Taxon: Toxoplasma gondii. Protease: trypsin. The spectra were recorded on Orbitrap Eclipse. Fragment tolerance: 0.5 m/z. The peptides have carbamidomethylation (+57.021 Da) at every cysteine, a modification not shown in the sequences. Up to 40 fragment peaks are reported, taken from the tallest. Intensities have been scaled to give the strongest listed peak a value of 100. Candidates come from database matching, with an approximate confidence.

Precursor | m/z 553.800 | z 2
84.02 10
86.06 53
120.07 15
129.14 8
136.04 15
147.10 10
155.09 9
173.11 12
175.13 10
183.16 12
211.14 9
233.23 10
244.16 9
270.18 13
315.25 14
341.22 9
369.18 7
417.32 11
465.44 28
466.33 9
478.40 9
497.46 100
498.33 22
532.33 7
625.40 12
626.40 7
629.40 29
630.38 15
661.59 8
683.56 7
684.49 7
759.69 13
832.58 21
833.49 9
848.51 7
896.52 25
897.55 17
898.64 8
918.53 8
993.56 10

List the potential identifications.
LPGDVFAM[+15.9949]LK
Chance of being right: 0.99

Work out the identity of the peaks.
immonium F = 120.07; y1-H2O = 129.14; y1 = 147.10; a2 = 183.16; b2 = 211.14; y4 = 478.40; y9²⁺ = 497.46; y5 = 625.40; b6 = 629.40; b6 isotope = 630.38; y8 = 896.52; y8 isotope = 897.55; y9 = 993.56

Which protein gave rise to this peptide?
Filamin/ABP280 repeat-containing protein (TGME49_271780, S8F1N8), residues 2475 to 2484.

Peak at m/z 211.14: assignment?
Identity of m/z 211.14: b2 - the first 2 residues (LP), charge 1+.

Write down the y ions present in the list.
y1, y4, y5, y8 and y9.